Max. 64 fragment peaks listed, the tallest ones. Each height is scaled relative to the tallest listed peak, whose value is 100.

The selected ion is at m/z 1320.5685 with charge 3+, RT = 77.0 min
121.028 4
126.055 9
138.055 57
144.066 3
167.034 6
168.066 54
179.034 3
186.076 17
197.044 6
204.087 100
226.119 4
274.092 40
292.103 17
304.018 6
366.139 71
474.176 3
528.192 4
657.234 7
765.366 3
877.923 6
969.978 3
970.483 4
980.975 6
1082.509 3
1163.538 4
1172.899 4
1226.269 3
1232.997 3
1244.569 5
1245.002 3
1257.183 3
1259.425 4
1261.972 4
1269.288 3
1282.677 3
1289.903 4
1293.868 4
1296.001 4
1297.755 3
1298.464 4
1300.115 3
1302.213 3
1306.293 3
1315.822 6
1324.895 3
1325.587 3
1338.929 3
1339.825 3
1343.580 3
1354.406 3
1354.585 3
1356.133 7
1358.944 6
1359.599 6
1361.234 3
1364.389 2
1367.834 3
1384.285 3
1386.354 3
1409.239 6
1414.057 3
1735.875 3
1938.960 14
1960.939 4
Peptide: not identified

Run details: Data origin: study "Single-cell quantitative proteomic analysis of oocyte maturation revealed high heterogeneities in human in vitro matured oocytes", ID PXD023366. The sample comes from Homo sapiens. The sample: material: oocyte (single cell); time: metaphase II; treatment: in vivo maturation. Digest: trypsin. MS instrument: Q Exactive HF | fragmentation: HCD.